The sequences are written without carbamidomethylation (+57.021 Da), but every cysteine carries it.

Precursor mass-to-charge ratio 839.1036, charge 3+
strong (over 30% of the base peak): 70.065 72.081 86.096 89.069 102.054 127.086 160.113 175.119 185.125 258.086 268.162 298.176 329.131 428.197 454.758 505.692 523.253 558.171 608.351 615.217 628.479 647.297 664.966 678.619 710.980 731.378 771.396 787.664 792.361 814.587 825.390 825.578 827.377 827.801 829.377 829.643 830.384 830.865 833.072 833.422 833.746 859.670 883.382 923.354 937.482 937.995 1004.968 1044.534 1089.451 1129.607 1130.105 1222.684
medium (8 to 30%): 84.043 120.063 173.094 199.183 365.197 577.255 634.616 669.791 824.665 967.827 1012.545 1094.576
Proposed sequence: CPAVDVIATGHGDPILQYGYGALK, probability 90%
Modifications: only the fixed ones | Formula: C113H175N29O34S | Precursor error: +12.4 ppm | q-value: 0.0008 | Protein match: MBL fold metallo-hydrolase (gloB, I3R3E3) | Taxon: Haloferax mediterranei | Order not shown by the fragments: C1-P2, D5-V6, I7-D13, P14-I15, L16-Q17, G19-K24
Ion assignments: 70.065 immonium P; 72.081 immonium V; 84.043 immonium Q-NH3; 86.096 immonium L/I; 258.086 b2; 329.131 b3; 428.197 b4; 608.351 y6; 647.297 b13(2+); 771.396 y7; 833.422 precursor-NH3(3+); 937.482 y18(2+); 1012.545 y9; 1044.534 y20(2+); 1129.607 y22(2+); 1130.105 y22(2+) 13C; 1222.684 y11

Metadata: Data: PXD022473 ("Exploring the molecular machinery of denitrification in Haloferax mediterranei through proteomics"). Species sampled: Haloferax mediterranei ATCC 33500. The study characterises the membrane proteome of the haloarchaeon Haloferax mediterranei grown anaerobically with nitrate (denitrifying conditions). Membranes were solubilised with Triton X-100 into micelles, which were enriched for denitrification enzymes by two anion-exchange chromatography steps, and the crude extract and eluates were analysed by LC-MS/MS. Sample details: strain: R-4 (ATCC 33500); material: membrane fraction (detergent micelles); genotype: wild type; treatment: anaerobic with 50 mM nitrate (denitrifying); time: 6 days anaerobic incubation; medium: 20% salt water with 0.5% yeast extract; extract: Triton X-100 solubilised membrane proteins; method: reversed-phase peptide LC, positive ESI QTOF, Auto MS/MS. Digestion enzyme: trypsin. Fragment ions were generated by CID.